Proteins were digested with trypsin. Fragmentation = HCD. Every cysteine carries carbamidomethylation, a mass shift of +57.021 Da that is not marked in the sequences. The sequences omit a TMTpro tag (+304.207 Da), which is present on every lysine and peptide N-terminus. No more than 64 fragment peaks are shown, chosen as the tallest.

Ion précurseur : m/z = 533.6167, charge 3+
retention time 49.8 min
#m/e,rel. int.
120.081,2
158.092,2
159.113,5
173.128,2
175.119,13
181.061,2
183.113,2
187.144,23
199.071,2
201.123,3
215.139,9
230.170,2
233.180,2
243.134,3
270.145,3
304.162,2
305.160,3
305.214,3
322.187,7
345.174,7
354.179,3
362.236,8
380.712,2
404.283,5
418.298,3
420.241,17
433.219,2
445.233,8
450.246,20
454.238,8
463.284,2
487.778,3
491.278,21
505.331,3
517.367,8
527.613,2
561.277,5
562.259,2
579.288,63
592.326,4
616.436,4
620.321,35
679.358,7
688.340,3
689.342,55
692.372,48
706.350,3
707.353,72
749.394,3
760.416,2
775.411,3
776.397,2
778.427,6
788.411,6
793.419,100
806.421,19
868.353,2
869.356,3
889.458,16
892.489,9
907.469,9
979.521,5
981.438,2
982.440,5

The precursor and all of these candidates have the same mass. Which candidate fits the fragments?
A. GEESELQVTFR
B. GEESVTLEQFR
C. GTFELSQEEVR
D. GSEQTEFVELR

The answer is B, GEESVTLEQFR.

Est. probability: 99%
Labelled peaks: 120.081 immonium F; 158.092 y_1-NH3+; 173.128 internal-VT-CO; 175.119 y_1+; 183.113 internal-VT-H2O; 187.144 internal-TL-CO; 201.123 internal-VT; 215.139 internal-TL; 243.134 internal-LE; 305.160 y_2-NH3+; 305.214 intact tag; 322.187 y_2+; 362.236 b_1+; 433.219 y_3-NH3+; 450.246 y_3+; 463.284 a_2+; 491.278 b_2+; 527.613 p-H2O+++; 561.277 y_4-H2O+; 562.259 y_4-NH3+; 579.288 y_4+; 592.326 a_3+; 620.321 b_3+; 679.358 a_4+; 689.342 b_4-H2O+; 692.372 y_5+; 707.353 b_4+; 775.411 y_6-H2O+; 776.397 y_6-NH3+; 778.427 a_5+; 788.411 b_5-H2O+; 793.419 y_6+; 806.421 b_5+; 889.458 b_6-H2O+; 892.489 y_7+; 907.469 b_6+; 979.521 y_8+